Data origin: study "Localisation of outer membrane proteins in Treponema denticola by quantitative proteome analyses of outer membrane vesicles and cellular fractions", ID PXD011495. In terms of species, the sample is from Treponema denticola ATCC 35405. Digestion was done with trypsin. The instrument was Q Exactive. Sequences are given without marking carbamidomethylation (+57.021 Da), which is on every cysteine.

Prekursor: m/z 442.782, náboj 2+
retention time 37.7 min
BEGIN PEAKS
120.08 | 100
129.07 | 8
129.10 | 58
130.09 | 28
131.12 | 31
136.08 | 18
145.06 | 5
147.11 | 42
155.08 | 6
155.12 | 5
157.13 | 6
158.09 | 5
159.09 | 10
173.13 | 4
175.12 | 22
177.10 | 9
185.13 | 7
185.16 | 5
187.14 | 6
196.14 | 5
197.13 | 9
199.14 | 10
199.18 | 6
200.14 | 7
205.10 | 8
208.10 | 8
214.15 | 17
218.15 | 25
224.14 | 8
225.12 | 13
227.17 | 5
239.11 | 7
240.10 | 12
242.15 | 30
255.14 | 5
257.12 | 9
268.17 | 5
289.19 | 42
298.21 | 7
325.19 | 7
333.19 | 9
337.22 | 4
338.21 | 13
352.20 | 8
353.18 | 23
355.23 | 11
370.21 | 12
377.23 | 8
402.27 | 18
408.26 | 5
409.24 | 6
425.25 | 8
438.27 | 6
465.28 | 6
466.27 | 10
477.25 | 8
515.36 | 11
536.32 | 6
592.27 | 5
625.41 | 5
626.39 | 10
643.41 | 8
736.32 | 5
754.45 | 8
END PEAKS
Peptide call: IQQLIAAK, 0.98
Mods: none; Molecular formula: C40H73N11O11; Backbone bonds with an ion: 6 of 7; Taxon: Treponema denticola; Precursor neutral mass: 883.549 Da
Annotation: 147.11 [y(1)] | 218.15 [y(2)] | 289.19 [y(3)] | 402.27 [y(4)] | 515.36 [y(5)] | 643.41 [y(6)] | 242.15 [b(2)] | 370.21 [b(3)] | 129.10 [y(1)-H2O] | 130.09 [y(1)-NH3] | 200.14 [y(2)-H2O] | 626.39 [y(6)-NH3] | 754.45 [y(7)-NH3] | 224.14 [b(2)-H2O] | 225.12 [b(2)-NH3] | 352.20 [b(3)-H2O] | 353.18 [b(3)-NH3] | 465.28 [b(4)-H2O] | 466.27 [b(4)-NH3] | 214.15 [a(2)] | 298.21 [int LIA] | 355.23 [int QLI]